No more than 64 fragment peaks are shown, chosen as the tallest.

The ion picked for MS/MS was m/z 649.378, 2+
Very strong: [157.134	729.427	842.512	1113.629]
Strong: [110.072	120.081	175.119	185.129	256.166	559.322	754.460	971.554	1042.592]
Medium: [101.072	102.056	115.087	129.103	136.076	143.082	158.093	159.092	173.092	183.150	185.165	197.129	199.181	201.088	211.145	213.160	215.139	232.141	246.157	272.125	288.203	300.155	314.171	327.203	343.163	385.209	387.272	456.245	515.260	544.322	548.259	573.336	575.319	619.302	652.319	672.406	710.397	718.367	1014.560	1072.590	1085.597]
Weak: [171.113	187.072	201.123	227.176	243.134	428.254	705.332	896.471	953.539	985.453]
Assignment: AIAAELGLGDVLR (99%)
Mods: none; Bonds covered: 10 of 12; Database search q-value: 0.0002; Organism: Streptomyces rimosus; Measured neutral mass: 1296.741 Da
Ion assignments: imm(E) (102.06), int(AA-CO) (115.09), int(AA) (143.08), a_2 (157.13), y_1-NH3 (158.09), int(LG) (171.11), int(AE-CO) (173.09), y_1 (175.12), b_2 (185.13), int(VL-CO) (185.17), int(AE) (201.09), int(VL) (213.16), int(EL-CO) (215.14), int(EL) (243.13), b_3 (256.17), int(AAE) (272.13), y_2 (288.20), int(ELG) (300.16), int(AEL) (314.17), b_4 (327.20), int(GLGD) (343.16), int(IAAE) (385.21), y_3 (387.27), a_5 (428.25), b_5 (456.25), y_5 (559.32), y_6 (672.41), y_7 (729.43), y_8 (842.51), y_9-H2O (953.54), y_9 (971.55), y_10 (1042.59), y_11 (1113.63)

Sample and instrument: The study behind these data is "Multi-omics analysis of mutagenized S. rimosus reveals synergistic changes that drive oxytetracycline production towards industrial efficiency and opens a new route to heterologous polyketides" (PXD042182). Taxon: Streptomyces rimosus subsp. rimosus. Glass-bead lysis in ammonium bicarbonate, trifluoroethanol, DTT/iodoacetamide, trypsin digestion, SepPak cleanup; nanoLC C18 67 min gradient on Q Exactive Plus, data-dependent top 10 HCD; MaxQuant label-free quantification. The sample: material: cells. The proteins were cleaved with trypsin. Processing: isotope clusters collapsed and converted to charge 1; other peaks left as measured.